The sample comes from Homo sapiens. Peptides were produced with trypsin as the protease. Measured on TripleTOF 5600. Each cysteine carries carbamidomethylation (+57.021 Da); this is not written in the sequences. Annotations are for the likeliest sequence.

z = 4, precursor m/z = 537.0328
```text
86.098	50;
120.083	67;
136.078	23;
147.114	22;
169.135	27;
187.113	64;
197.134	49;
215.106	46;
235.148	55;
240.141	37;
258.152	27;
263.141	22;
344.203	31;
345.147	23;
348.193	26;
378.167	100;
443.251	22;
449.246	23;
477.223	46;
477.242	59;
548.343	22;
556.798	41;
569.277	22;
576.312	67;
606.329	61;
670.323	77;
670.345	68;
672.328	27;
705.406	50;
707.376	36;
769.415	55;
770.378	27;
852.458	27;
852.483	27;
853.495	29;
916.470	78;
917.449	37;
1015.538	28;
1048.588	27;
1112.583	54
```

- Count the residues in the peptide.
  Residues: 18.

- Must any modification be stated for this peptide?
  Yes, list oxidation on M15.

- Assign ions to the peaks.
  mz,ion
147.114,y1 +K
569.277,y4 +M[Oxidation]FQ
670.323,y5 +T
916.470,y7 +FV
1015.538,y8 +V
1112.583,y9 +P
556.798,y9^2+
215.106,b2 +DV
378.167,b3 +Y
477.242,b4 +V
576.312,b5 +V
258.152,y2-NH3
606.329,y5-CH4SO
1048.588,y9-CH4SO
187.113,a2
449.246,a4
235.148,int. VY-CO
263.141,int. VY
344.203,int. PVF
348.193,int. FVT
86.098,imm(L/I)
120.083,imm(F)
136.078,imm(Y)

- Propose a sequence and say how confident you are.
  #1 DVYVVTDQIPVFVTM[Oxidation]FQK | 99%

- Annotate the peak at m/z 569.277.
  Identity of m/z 569.277: y4 - the last 4 residues (MFQK), charge 1+.

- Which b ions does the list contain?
  b2, b3, b4 and b5.

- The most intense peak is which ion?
  Ion b3 is the peak at m/z 378.167: the first 3 residues (DVY), charge 1+.